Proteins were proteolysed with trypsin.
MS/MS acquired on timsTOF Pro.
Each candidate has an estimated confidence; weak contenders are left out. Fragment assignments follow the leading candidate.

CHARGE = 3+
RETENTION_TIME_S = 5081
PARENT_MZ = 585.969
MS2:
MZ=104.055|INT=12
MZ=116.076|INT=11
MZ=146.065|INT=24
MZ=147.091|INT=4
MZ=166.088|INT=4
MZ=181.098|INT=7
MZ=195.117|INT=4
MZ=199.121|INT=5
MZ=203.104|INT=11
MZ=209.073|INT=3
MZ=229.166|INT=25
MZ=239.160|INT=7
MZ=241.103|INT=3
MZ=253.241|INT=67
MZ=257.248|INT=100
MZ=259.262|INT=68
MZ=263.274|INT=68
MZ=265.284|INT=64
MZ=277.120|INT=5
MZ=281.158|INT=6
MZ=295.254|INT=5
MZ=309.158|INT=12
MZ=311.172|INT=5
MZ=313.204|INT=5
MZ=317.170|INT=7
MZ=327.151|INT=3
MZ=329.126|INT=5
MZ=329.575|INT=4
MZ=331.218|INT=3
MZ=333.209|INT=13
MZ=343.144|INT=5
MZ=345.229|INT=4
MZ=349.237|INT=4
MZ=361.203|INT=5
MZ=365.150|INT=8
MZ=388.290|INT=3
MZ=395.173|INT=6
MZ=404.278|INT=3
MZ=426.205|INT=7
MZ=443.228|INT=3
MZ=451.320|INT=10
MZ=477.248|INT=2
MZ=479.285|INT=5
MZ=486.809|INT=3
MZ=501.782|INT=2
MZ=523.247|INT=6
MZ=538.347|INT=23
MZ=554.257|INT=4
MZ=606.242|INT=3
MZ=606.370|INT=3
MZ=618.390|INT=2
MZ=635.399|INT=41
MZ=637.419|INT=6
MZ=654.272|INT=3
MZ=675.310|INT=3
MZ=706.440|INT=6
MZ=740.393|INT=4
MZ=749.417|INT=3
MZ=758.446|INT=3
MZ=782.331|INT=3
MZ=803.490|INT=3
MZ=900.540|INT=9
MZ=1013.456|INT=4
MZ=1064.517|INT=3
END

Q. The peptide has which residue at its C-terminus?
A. Lysine, written K.

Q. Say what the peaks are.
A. y1 = 451.320 | y2 = 538.347 | y3 = 635.399 | y4 = 706.440 | y5 = 803.490 | y6 = 900.540 | a1 = 146.065

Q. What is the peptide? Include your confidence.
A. (ac)-MEQPQAEPPAPSK(tmtpro)
Estimated confidence: almost certain, 99%
Other candidates: none found

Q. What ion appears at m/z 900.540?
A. That's y6 at m/z 900.540, in other words the last 6 residues (PPAPSK), charge 1+.